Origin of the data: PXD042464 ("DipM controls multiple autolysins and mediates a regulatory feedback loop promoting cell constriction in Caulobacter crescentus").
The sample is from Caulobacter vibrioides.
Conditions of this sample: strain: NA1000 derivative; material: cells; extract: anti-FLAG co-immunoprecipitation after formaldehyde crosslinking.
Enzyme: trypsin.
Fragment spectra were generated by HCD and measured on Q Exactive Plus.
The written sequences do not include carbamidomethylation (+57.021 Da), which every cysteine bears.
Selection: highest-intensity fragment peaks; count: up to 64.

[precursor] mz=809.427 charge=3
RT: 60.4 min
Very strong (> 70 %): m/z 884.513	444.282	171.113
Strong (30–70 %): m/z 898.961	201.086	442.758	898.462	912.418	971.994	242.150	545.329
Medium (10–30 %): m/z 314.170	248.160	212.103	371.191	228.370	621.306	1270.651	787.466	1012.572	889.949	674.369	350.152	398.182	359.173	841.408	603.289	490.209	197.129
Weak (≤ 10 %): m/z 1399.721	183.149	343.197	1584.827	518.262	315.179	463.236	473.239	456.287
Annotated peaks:
171.113: b(2)
197.129: internal PV
201.086: internal AE
212.103: internal PN
242.150: b(3)
248.160: y(2)
314.170: internal LAE
315.179: internal WK
343.197: a(4)
359.173: internal FPN
371.191: b(4)
398.182: internal PNW
442.758: y(8)^2
444.282: y(4)
545.329: y(5)
674.369: y(6)
884.513: y(8)
889.949: y(16)-17^2
898.462: y(16)^2
898.961: y(16)^2 isotope
971.994: y(17)^2
1012.572: y(10)
1270.651: y(12)
1584.827: y(14)
Plausible peptides:
1. GLAELFPNWKEEGAPLETPVTK - 99%
Chemical formula: C112H172N26O34
Intensity explained: 81%
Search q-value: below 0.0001
Source protein: Electron transfer flavoprotein-ubiquinone oxidoreductase (fzeA, A0A0H3C7Z9)
Taxon: Caulobacter vibrioides
Order not fixed by the main ion series: G1-L2, P7-N8, W9-K10, G13-A14, P15-L16, P19-V20, T21-K22